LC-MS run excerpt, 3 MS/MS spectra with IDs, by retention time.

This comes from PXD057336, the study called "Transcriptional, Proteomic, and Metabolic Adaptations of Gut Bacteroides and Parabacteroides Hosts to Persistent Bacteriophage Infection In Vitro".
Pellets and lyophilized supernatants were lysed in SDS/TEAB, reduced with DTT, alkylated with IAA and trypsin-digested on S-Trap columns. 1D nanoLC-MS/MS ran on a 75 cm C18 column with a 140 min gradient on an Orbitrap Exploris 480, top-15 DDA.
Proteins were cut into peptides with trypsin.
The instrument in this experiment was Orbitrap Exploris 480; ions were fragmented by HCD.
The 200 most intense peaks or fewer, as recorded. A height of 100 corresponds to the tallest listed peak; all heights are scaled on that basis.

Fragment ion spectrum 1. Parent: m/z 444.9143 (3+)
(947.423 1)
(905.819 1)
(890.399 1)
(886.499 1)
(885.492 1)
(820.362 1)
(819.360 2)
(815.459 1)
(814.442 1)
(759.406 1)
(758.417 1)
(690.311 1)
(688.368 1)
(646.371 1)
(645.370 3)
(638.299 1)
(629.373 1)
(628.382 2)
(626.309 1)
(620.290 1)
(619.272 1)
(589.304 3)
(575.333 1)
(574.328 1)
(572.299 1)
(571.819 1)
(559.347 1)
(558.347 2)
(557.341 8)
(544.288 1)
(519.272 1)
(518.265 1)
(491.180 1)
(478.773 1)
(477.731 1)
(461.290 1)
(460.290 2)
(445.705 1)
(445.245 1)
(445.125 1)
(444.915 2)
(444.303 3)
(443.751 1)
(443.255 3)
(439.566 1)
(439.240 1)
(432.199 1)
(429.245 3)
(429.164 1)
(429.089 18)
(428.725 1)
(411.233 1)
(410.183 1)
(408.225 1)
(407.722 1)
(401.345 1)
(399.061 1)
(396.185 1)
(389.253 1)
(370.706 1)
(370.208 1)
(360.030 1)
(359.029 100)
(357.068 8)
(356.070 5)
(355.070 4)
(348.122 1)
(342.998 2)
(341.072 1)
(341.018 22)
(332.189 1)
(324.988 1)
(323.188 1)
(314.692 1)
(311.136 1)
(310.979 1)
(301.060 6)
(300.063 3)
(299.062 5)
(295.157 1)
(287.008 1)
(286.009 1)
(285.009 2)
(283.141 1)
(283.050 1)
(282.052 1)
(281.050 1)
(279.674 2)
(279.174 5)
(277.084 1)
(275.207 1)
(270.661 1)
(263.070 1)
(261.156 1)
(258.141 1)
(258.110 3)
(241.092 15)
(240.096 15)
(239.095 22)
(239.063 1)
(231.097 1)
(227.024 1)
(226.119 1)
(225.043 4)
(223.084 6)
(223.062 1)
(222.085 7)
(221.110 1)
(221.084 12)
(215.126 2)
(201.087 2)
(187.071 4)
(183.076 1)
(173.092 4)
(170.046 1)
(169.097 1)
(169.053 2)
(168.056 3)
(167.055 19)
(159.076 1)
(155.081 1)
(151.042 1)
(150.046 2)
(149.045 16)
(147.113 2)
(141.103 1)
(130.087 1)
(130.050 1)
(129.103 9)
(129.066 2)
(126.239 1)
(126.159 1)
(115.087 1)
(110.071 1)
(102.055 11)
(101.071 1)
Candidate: KLM[+15.9949]EAVANQGKK [high]
Matched intensity: 10%
Peak labels:
101.071,Q immonium
102.055,E immonium
129.103,y1-H2O
130.087,y1-NH3
147.113,y1
275.207,y2
295.157,b5++
323.188,y6++
439.240,prec-NH3+++
444.915,prec+++
445.245,prec+++ 13C
460.290,y4
461.290,y4 13C
518.265,b4
519.272,b4 13C
574.328,y5
589.304,b5
645.370,y6
646.371,y6 13C
688.368,b6
759.406,b7

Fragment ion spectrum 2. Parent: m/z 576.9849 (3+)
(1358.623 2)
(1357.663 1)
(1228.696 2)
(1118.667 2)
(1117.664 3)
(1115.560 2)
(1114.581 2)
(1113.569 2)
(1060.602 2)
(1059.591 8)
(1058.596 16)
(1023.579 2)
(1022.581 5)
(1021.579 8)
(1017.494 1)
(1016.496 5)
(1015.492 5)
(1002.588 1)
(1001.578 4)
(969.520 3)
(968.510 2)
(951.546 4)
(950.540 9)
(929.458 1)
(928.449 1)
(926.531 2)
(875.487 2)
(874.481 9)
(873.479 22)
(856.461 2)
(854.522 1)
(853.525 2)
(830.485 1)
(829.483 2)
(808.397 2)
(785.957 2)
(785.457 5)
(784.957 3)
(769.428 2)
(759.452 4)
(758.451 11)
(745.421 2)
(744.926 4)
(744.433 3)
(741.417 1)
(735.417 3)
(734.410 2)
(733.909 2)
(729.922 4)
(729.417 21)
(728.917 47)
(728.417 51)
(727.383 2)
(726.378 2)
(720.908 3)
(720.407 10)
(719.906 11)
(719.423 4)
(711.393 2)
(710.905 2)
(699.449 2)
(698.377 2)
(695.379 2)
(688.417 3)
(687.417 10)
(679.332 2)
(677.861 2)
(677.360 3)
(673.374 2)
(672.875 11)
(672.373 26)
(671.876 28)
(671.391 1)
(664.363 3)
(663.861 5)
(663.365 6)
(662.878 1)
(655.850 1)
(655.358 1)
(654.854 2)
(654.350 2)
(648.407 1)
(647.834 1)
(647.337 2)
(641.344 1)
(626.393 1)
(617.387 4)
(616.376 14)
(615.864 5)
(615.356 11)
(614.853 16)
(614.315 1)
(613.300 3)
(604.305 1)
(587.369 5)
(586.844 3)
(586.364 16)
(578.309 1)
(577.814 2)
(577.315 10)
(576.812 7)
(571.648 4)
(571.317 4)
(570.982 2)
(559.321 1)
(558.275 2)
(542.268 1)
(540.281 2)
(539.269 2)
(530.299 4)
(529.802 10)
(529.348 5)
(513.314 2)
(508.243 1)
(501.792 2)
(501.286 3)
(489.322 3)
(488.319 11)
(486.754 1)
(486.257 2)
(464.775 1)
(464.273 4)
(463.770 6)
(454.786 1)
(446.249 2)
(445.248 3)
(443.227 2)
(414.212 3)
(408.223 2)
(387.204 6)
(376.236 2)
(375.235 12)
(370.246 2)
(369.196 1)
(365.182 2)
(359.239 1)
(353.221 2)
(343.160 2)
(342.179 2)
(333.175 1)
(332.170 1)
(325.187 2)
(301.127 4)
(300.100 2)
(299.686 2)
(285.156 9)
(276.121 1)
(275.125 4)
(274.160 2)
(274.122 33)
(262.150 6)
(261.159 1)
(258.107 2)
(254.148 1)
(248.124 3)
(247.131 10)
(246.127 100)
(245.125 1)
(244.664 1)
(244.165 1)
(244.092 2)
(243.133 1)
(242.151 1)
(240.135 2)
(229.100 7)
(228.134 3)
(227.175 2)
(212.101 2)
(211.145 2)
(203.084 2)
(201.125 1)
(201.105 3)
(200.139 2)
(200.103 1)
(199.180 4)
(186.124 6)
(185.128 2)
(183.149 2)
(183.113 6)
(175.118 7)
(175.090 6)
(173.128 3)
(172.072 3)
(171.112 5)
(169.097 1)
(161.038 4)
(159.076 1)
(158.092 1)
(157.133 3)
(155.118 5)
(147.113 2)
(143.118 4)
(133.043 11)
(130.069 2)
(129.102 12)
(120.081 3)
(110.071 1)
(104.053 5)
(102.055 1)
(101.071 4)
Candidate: C[+57.0215]ILNGLGKDAAQIISR [very high]
Matched intensity: 69%
Peak labels:
101.071,Q immonium
133.043,a1
143.118,internal-GL-CO
158.092,y1-NH3
171.112,internal-GL
172.072,internal-NG
173.128,internal-IS-CO
175.118,y1
183.113,internal-IS-H2O
186.124,internal-GK
199.180,internal-IL-CO
200.103,internal-AQ
200.139,internal-LN-CO
201.125,internal-IS
227.175,internal-IL
228.134,internal-LN
242.151,internal-QI
245.125,y2-NH3
246.127,a2
247.131,a2 13C
258.107,internal-DAA
262.150,y2
274.122,b2
275.125,b2 13C
285.156,internal-LNG
299.686,y5-H2O++
342.179,internal-NGLG
369.196,b3-H2O
375.235,y3
376.236,y3 13C
387.204,b3
486.257,b9++
486.754,b9++ 13C
488.319,y4
489.322,y4 13C
501.286,y9++
501.792,y9++ 13C
529.802,y10++
558.275,b5
570.982,prec-H2O+++
571.317,prec-NH3+++
571.648,prec-NH3+++ 13C
614.853,y12++
615.356,y12++ 13C
615.864,y12++ 13C2
616.376,y5
662.878,y13-H2O++
663.365,y13-NH3++
663.861,y13-NH3++ 13C
664.363,y13-NH3++ 13C2
671.876,y13++
672.373,y13++ 13C
672.875,y13++ 13C2
673.374,y13++ 13C3
687.417,y6
688.417,y6 13C
719.423,y14-H2O++
719.906,y14-NH3++
720.407,y14-NH3++ 13C
720.908,y14-NH3++ 13C2
728.417,y14++
728.917,y14++ 13C
729.417,y14++ 13C2
729.922,y14++ 13C3
741.417,y7-NH3
758.451,y7
759.452,y7 13C
784.957,y15++
785.457,y15++ 13C
785.957,y15++ 13C2
856.461,b8
873.479,y8
874.481,y8 13C
875.487,y8 13C2
1001.578,y9
1002.588,y9 13C
1058.596,y10
1059.591,y10 13C
1060.602,y10 13C2
1113.569,b11
1114.581,b11 13C
1228.696,y12

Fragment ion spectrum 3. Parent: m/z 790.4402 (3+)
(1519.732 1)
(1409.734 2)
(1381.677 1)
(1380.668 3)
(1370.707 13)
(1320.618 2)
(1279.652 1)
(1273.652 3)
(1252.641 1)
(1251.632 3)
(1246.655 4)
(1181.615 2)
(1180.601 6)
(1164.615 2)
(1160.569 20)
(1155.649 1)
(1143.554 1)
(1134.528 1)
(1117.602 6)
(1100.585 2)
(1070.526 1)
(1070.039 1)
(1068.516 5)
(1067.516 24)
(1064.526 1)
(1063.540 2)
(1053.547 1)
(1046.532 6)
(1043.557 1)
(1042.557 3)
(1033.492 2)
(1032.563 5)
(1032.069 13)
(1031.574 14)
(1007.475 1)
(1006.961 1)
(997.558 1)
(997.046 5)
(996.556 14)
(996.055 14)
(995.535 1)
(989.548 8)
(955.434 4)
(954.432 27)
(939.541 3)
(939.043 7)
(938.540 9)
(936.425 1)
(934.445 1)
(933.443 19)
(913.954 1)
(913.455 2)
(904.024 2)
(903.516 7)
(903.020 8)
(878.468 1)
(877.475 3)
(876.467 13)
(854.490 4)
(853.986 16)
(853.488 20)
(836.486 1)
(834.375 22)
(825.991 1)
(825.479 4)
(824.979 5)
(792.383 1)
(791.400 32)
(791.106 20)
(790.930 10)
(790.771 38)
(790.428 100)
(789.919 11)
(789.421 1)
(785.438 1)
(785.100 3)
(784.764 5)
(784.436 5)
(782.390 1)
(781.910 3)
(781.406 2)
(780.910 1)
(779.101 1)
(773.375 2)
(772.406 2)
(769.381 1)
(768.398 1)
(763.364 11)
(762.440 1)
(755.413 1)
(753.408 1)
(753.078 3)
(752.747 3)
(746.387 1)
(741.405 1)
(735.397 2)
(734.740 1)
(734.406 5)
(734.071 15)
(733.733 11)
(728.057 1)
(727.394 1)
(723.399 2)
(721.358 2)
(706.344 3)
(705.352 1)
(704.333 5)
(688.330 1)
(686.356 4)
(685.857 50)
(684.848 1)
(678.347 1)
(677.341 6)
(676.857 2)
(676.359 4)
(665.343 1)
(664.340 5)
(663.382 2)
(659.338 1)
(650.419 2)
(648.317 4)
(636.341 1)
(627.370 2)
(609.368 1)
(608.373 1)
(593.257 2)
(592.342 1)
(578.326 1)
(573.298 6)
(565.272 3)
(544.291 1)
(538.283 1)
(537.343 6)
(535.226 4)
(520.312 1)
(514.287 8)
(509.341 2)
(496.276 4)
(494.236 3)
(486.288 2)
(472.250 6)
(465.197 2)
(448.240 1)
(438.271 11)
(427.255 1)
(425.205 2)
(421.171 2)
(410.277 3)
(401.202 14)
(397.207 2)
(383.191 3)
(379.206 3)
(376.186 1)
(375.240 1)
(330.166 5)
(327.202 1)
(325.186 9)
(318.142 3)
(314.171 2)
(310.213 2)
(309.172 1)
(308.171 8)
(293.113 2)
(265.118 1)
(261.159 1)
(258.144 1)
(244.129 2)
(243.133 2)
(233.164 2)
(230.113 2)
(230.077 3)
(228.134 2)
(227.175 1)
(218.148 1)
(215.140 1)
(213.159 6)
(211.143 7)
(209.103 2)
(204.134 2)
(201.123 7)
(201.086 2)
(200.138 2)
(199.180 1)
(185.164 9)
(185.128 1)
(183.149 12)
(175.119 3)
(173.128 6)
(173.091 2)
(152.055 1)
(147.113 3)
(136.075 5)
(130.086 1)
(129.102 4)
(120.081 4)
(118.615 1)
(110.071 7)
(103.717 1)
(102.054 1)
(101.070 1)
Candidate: LGHADAVGPILQGIARPVNDLSR [high]
Matched intensity: 25%
Peak labels:
101.070,Q immonium
110.071,H immonium
175.119,y1
228.134,internal-AVG
308.171,b3
309.172,b3 13C
325.186,internal-AVGP
379.206,b4
472.250,y4-H2O
494.236,b5
514.287,y9++
565.272,b6
636.341,a7
664.340,b7
665.343,b7 13C
721.358,b8
733.733,y21+++
734.071,y21+++ 13C
734.406,y21+++ 13C2
734.740,y21+++ 13C3
752.747,y22+++
753.078,y22+++ 13C
753.408,y22+++ 13C2
784.436,prec-H2O+++
784.764,prec-H2O+++ 13C
785.100,prec-H2O+++ 13C2
785.438,prec-H2O+++ 13C3
824.979,y15++
825.479,y15++ 13C
853.488,y16++
853.986,y16++ 13C
854.490,y16++ 13C2
903.020,y17++
903.516,y17++ 13C
904.024,y17++ 13C2
938.540,y18++
939.043,y18++ 13C
939.541,y18++ 13C2
996.055,y19++
996.556,y19++ 13C
1031.574,y20++
1032.069,y20++ 13C
1032.563,y20++ 13C2
Likely interfering peptide: SIEAIIYSMTPAER/2 at m/z 790.90, with b2 201.123, b3 330.166, b4 401.202, y5 573.298, b6 627.370, b7 790.428, y8 954.432, y9 1067.516, y10 1180.601, y11 1251.632